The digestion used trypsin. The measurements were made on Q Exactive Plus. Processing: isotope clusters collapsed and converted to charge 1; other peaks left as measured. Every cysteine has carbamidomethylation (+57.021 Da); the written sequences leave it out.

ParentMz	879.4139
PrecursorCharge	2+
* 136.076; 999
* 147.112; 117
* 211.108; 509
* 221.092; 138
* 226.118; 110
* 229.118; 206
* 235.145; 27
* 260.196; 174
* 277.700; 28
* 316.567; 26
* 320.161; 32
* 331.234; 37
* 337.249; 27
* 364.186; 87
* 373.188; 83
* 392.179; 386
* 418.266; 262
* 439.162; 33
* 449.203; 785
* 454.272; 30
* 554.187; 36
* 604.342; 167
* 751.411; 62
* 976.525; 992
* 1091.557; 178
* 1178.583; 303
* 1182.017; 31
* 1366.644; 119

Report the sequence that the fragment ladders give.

The precursor is at m/z 879.4139, its charge is 2+, and its neutral mass is 1756.813 Da.

y series, read from the C-terminus, starting from water plus a proton (19.018):
y1 147.112: +128.094 = K
y2 260.196: +113.084 = L/I
y3 331.234: +71.038 = A
y4 418.266: +87.032 = S
y5 604.342: +186.076 = W
y6 751.411: +147.069 = F
y8 976.525: +225.114 = a gap, perhaps P + Q
y9 1091.557: +115.032 = D
y10 1178.583: +87.026 = S
y12 1366.644: +188.061 = a gap, perhaps G + M, or S + T
MH+ exceeds the last y ion by 391.18, corresponding to a gap, not read here

With a proton (1.007) as the starting point, the b ladder from the N-terminus reads:
b2 229.118: +228.111 = a gap, perhaps D + L/I, or E + V, or M + P
b3 392.179: +163.061 = Y
b4 449.203: +57.024 = G

The complement of y 1178.583 lies 131.04 from b 449.203: M

That gives [gap 228.111]YGMSD[gap 225.114]FWSALK; these steps do not settle the rest. L is written for L/I.

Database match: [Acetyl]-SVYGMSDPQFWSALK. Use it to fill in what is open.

Gap 228.111 -> [Acetyl]-SV (228.111)
Gap 225.114 -> PQ (225.111)
The peptide's calculated mass is 1756.813 Da.

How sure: very strong, 99%
Assigned peaks:
- imm Y, 136.08
- y8, 976.53
- b4, 449.20
- b2-H2O, 211.11
- b3, 392.18
- y10, 1178.58
- y4, 418.27
- b2, 229.12
- y9, 1091.56
- y2, 260.20
- y5, 604.34
- internal-YG, 221.09
- y12, 1366.64
- y1, 147.11
- internal-PQ, 226.12
- a3, 364.19
- internal-PQF, 373.19
- y6, 751.41
- y3, 331.23
- internal-YGMS, 439.16
- internal-VYG, 320.16